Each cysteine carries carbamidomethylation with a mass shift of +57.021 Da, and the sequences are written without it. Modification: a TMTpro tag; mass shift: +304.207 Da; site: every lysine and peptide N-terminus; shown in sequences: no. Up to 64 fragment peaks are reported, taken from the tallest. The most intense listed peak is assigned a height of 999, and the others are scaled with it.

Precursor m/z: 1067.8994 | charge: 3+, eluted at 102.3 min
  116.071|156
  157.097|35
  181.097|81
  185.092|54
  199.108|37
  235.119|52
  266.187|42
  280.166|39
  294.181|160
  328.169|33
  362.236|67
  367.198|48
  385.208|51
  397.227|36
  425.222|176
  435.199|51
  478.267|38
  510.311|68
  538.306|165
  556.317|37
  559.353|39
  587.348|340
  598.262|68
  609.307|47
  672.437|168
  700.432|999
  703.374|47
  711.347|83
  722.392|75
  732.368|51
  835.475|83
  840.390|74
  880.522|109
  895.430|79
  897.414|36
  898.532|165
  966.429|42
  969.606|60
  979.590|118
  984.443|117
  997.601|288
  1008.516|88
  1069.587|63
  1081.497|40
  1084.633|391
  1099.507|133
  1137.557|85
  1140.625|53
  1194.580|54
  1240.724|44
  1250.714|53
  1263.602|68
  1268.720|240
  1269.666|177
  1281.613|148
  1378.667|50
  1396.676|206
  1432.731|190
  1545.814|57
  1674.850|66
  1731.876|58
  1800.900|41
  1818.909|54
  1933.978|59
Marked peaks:
ion	m/z
y1	116.07
y10	1099.51
y13	1396.68
y18	1933.98
b1	362.24
b3	587.35
b4	700.43
b6	898.53
b7	997.60
b8	1084.63
b10	1268.72
y2-18	185.09
y9-18	984.44
y10-18	1081.50
y12-18	1281.61
y13-18	1378.67
y17-18	1818.91
b6-18	880.52
b7-18	979.59
b10-18	1250.71
a3	559.35
a4	672.44
a7	969.61
a10	1240.72
PT-18 internal	181.10
PT internal	199.11
PH internal	235.12
PPV internal	294.18
PVM internal	328.17
PTVS internal	385.21
PPVM internal	425.22
PHAE internal	435.20
PSPPV internal	478.27
PPVMI internal	538.31
PHAEY internal	598.26
PSPPVM internal	609.31
PHAEYI internal	711.35
Likeliest peptide: GPQLPTVSPSPPVMIPTVPHAEYIEGSP (confidence 90%)
Elemental formula: C140[13C]7H230N32[15N]2O43S
Intensity explained: 74%
Bonds covered: 10 of 27
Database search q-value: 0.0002
Precursor neutral mass: 3200.676 Da

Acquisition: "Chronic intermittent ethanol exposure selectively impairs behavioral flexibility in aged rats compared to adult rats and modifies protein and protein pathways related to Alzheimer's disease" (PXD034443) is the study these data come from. Origin (species): Rattus norvegicus. Sample conditions: material: hippocampus; time: young adult (8 weeks old at start); tmt mix: ethanol gavage and water gavage rats; fraction: 3. Digested with trypsin. Spectrometer: Q Exactive HF.